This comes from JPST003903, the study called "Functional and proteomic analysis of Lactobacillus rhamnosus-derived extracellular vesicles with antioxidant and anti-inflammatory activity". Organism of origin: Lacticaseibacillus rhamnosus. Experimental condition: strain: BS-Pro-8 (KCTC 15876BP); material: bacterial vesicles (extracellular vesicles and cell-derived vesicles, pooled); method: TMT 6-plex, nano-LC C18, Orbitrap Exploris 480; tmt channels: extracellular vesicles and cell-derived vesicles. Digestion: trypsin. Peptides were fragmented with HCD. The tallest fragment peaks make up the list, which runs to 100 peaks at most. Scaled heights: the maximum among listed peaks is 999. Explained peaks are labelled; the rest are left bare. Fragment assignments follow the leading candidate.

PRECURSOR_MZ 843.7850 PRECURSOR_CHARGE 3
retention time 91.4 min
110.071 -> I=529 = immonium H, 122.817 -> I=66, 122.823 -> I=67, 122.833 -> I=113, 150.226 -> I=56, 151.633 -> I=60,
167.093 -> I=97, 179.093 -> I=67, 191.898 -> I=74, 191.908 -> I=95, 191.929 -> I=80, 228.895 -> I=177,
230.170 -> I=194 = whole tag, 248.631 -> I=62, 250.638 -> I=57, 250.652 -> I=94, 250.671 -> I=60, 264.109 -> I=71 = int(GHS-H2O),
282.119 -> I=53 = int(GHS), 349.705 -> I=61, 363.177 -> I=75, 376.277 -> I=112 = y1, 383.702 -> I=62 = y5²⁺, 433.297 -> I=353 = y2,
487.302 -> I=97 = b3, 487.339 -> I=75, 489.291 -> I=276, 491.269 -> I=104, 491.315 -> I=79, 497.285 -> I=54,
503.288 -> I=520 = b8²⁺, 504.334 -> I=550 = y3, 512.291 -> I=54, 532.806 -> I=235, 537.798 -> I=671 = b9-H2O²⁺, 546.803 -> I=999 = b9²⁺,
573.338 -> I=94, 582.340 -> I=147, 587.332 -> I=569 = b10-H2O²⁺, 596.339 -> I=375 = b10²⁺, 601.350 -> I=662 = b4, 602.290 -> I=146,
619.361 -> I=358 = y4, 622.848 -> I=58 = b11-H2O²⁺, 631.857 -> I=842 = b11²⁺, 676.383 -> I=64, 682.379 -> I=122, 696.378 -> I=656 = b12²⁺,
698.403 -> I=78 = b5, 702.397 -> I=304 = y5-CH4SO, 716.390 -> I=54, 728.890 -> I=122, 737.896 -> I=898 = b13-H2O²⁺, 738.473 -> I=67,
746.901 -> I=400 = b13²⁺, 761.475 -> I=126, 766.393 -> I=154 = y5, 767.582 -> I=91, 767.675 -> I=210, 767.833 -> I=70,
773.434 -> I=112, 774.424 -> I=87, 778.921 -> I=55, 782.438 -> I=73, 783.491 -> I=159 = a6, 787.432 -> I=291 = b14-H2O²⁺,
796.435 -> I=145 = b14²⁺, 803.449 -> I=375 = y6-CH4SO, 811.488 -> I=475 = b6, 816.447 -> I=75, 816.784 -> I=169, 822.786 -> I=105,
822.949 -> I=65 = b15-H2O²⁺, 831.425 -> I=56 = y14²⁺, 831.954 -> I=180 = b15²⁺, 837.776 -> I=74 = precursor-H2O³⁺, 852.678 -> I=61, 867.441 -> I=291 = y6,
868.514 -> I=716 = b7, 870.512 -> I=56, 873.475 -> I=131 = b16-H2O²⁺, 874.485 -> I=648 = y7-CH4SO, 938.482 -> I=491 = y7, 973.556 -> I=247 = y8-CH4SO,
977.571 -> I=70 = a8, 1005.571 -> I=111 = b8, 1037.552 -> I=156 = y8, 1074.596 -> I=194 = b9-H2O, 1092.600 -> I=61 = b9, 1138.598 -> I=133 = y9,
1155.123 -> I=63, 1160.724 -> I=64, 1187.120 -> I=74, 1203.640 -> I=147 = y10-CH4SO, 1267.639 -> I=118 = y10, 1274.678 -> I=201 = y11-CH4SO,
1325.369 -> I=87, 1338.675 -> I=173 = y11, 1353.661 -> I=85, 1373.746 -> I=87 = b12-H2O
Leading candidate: (+229.16)-GTVNPLGHSVAETVATM(+15.99)DAGK(+229.16)
Match confidence: 0.99
Next best: n/a
Modified residues: a TMT 6/10/11-plex tag on the N-terminus, oxidation on M17 and a TMT 6/10/11-plex tag on K21 | Elemental formula: C102[13C]8H183N27[15N]2O36S | Theoretical neutral mass: 2528.3310 Da | Precursor mass error: +0.8 ppm | Intensity explained: 76% | Bond coverage: 18 of 20 | Termini: one end was not made by the enzyme | Residues the ladder does not order: G1-V3